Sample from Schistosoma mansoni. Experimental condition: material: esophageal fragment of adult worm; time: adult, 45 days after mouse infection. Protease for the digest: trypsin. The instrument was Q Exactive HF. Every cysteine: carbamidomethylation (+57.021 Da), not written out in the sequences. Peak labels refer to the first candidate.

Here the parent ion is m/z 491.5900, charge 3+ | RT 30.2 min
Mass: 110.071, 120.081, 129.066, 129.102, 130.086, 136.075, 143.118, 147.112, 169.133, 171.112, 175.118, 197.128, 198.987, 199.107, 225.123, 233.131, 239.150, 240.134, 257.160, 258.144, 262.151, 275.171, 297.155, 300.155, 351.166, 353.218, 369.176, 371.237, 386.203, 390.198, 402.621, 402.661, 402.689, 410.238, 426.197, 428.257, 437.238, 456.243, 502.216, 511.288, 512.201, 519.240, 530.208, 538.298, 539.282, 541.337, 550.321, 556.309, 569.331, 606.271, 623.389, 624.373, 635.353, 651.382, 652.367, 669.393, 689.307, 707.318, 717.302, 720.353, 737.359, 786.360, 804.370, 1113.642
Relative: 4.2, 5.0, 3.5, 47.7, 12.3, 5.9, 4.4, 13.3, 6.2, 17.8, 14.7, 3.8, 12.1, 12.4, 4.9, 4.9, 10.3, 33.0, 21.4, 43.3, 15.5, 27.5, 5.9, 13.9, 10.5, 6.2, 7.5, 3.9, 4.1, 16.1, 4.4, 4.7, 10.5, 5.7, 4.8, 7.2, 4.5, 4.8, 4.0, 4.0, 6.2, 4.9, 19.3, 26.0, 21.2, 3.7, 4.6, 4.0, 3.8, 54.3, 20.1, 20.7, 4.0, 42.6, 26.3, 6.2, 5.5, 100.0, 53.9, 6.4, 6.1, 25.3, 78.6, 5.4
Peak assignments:
- b2-H2O++, 120.081
- y1-H2O, 129.102
- y1-NH3, 130.086
- int LG-CO, 143.118
- y1, 147.112
- int LG, 171.112
- int PT, 199.107
- b2-H2O, 239.150
- b2-NH3, 240.134
- b2, 257.160
- y2-NH3, 258.144
- y2, 275.171
- int ELG, 300.155
- b3-NH3, 369.176
- b3, 386.203
- y3, 390.198
- y7++, 402.689
- y4-NH3, 502.216
- y4, 519.240
- int PTSED, 530.208
- b5-H2O, 538.298
- b5-NH3, 539.282
- b5, 556.309
- y5, 606.271
- b6-H2O, 651.382
- b6-NH3, 652.367
- b6, 669.393
- y6-H2O, 689.307
- y6, 707.318
- y7-H2O, 786.360
- y7, 804.370
Peptide call: QKELGLPTSEDQK (confidence 99%)
Modifications: none
Chemical formula: C62H105N17O24
Calculated mass: 1471.7518 Da
Share of listed intensity explained: 72%
Bond coverage: 10 of 12
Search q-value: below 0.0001
Protein match: Nuclear migration protein nudC (G4LYV3)
Protein positions: 290-302
Taxon: Schistosoma mansoni
Neutral mass: 1471.748 Da
Residues the ladder does not order: Q1-K2, L4-G5